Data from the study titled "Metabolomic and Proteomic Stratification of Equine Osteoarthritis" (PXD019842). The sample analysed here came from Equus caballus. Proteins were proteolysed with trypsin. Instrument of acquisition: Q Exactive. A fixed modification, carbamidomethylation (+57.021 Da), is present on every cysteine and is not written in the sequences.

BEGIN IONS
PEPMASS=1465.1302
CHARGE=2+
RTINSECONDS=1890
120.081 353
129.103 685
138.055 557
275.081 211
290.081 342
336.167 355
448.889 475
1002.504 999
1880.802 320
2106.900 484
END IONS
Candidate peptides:
1) GFNCESKPEPEETCFDKYTGNTYR (possible, 60%)
Ion assignments:
m/z 120.081: imm. F
m/z 275.081: int NC
m/z 290.081: int CE
m/z 1002.504: y8
m/z 1880.802: y15
m/z 2106.900: y17